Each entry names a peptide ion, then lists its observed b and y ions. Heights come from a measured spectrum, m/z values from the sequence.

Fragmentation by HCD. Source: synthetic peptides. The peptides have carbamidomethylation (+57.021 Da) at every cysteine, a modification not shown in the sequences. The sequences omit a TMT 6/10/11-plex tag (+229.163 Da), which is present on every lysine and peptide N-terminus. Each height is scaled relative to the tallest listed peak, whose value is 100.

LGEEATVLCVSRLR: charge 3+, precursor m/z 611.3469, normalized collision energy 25
175.119 [100] [y1]
222.656 [4] [y3++]
266.172 [5] [y4++]
288.203 [15] [y2]
315.706 [14] [y5++]
343.254 [26] [b1]
395.721 [17] [y6++]
400.276 [5] [b2]
452.263 [26] [y7++]
501.797 [11] [y8++]
529.318 [22] [b3]
531.336 [13] [y4]
587.840 [48] [y10++]

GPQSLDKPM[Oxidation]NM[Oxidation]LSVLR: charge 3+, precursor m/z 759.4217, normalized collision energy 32
175.119 [36] [y1]
287.192 [18] [b1]
592.856 [73] [b7++]
712.419 [9] [b5]
725.410 [36] [y10++]
827.446 [100] [b6]

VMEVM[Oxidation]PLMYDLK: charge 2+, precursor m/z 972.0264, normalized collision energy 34
329.239 [56] [b1]
376.276 [38] [y1]
460.279 [29] [b2]
489.360 [100] [y2]
589.322 [73] [b3]
604.387 [19] [y3]
628.335 [2] [y8++]
688.390 [86] [b4]
767.450 [21] [y4]
835.426 [8] [b5]
898.491 [4] [y5]
1011.575 [1] [y6]
1045.562 [1] [b7]
1108.627 [14] [y7]
1176.603 [4] [b8]
1255.663 [10] [y8]
1354.731 [4] [y9]
1454.693 [5] [b10]
1483.774 [3] [y10]
1614.814 [3] [y11]

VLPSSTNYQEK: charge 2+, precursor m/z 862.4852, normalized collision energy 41
329.239 [100] [b1]
376.276 [28] [y1]
442.323 [40] [b2]
505.318 [15] [y2]
539.375 [1] [b3]
626.407 [4] [b4]
633.377 [12] [y3]
713.440 [4] [b5]
796.440 [11] [y4]
814.487 [2] [b6]
910.483 [6] [y5]
928.530 [5] [b7]
1011.531 [3] [y6]
1091.593 [2] [b8]
1098.563 [3] [y7]
1185.595 [3] [y8]
1282.648 [11] [y9]
1395.732 [2] [y10]

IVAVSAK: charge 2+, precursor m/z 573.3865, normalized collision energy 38
343.254 [100] [b1]
376.276 [34] [y1]
442.323 [59] [b2]
447.313 [27] [y2]
513.360 [64] [b3]
534.345 [66] [y3]
612.428 [39] [b4]
633.413 [35] [y4]
699.460 [17] [b5]
704.450 [51] [y5]
770.497 [6] [b6]
803.519 [62] [y6]

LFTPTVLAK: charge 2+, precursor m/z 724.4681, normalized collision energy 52
343.254 [100] [b1]
376.276 [25] [y1]
447.313 [19] [y2]
490.323 [35] [b2]
560.397 [9] [y3]
591.370 [13] [b3]
659.465 [2] [y4]
760.513 [1] [y5]
789.471 [3] [b5]
857.566 [2] [y6]

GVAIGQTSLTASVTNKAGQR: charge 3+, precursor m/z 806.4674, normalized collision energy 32
175.119 [71] [y1]
287.192 [30] [b1]
360.199 [30] [y3]
386.260 [79] [b2]
394.751 [12] [y5++]
431.236 [32] [y4]
451.772 [11] [y6++]
457.297 [96] [b3]
502.296 [23] [y7++]
570.381 [100] [b4]
595.346 [32] [y9++]
627.403 [30] [b5]
630.865 [32] [y10++]
681.389 [55] [y11++]
737.931 [29] [y12++]
755.461 [73] [b6]
781.447 [45] [y13++]
831.970 [32] [y14++]
856.509 [30] [b7]
896.000 [25] [y15++]
902.537 [18] [y6]
924.510 [95] [y16++]
943.541 [39] [b8]
981.052 [41] [y17++]
994.083 [27] [b16++]
1003.585 [48] [y7]
1016.571 [55] [y18++]
1029.602 [23] [b17++]
1056.625 [14] [b9]
1066.105 [14] [y19++]
1102.653 [12] [y8]
1122.142 [48] [b19++]
1189.685 [41] [y9]
1260.722 [27] [y10]
1361.770 [30] [y11]

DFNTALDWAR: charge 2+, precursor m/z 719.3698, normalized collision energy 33
175.119 [33] [y1]
246.156 [5] [y2]
345.197 [27] [b1]
432.235 [100] [y3]
492.266 [6] [b2]
547.262 [3] [y4]
606.308 [10] [b3]
660.346 [3] [y5]
707.356 [9] [b4]
731.383 [4] [y6]
778.393 [13] [b5]
832.431 [3] [y7]
891.477 [10] [b6]
946.474 [3] [y8]
1006.504 [52] [b7]
1093.542 [7] [y9]
1192.584 [2] [b8]
1263.621 [3] [b9]